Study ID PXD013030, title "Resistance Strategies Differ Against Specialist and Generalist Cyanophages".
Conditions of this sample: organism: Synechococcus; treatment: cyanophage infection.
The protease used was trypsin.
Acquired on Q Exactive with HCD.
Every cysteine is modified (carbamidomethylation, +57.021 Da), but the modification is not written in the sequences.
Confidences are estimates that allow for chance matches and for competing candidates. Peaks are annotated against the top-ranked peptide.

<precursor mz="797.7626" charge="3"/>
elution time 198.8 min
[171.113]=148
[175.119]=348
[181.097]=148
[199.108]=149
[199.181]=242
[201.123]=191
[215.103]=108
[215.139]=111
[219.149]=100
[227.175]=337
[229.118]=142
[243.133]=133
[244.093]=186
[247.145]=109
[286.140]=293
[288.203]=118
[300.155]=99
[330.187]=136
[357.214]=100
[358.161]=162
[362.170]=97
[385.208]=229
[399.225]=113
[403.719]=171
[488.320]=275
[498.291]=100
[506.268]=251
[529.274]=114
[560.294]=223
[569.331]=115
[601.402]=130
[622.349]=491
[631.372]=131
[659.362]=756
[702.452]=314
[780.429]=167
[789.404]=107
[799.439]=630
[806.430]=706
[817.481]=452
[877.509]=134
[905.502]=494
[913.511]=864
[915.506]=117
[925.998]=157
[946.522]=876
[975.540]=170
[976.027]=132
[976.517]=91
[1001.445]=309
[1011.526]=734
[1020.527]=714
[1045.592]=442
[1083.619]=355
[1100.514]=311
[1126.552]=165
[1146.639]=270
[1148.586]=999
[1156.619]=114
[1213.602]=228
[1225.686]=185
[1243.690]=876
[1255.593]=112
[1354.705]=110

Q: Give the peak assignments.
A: y1 +R 175.12 | y2 +L 288.20 | y4 +SI 488.32 | y5 +I 601.40 | y6 +T 702.45 | y7 +D 817.48 | y8 +E 946.52 | y9 +V 1045.59 | y10 +T 1146.64 | y11 +P 1243.69 | y11^2 622.35 | b4 560.29 | b5 +V 659.36 | b5^2 330.19 | b6 +F 806.43 | b6^2 403.72 | b7 +V 905.50 | b8 +D 1020.53 | b9 +Q 1148.59 | y11-H2O 1225.69 | b6-NH3 789.40 | a5 631.37 | a7 877.51 | int PT-CO 171.11 | int PT-H2O 181.10 | int PT 199.11 | int IL-CO 199.18 | int TV 201.12 | int VD 215.10 | int TI 215.14 | int VF-CO 219.15 | int IL 227.18 | int VE 229.12 | int DQ 244.09 | int VF 247.15 | int FVD 362.17

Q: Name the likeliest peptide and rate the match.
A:
1. RFQQVFVDQPTVEDTISILR - 0.99

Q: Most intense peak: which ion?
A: Ion b9 is the peak at m/z 1148.586: the first 9 residues (RFQQVFVDQ), charge 1+.

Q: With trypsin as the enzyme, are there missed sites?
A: The sequence shows 1: after R1.

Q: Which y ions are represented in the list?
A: y1, y2, y4, y5, y6, y7, y8, y9, y10 and y11.